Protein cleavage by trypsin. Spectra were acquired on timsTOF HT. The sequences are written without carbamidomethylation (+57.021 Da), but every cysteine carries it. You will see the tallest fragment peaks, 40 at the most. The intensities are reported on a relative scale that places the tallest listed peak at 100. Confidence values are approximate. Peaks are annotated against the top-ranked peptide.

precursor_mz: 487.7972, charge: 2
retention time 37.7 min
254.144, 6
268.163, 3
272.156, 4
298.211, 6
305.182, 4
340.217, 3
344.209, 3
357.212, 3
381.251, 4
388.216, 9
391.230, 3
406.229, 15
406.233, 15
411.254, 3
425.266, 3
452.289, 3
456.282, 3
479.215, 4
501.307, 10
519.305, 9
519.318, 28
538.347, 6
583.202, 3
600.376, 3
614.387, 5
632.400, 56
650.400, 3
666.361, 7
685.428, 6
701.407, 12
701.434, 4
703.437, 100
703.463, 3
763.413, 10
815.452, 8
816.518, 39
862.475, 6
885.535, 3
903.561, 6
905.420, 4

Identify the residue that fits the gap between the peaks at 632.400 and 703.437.
Spacing 71.037 -> alanine (A), residue mass 71.037.

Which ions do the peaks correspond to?
305.182 is y_3 +ASK | 406.229 is y_4 +T | 519.318 is y_5 +L | 632.400 is y_6 +L | 703.437 is y_7 +A | 816.518 is y_8 +L | 903.561 is y_9 +S | 272.156 is b_3 +ASL | 456.282 is b_5 +AL | 388.216 is y_4-H2O | 501.307 is y_5-H2O | 614.387 is y_6-H2O | 685.428 is y_7-H2O | 885.535 is y_9-H2O | 298.211 is internal LAL

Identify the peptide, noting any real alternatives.
ASLALLTASK (0.99)

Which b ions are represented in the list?
b3 and b5.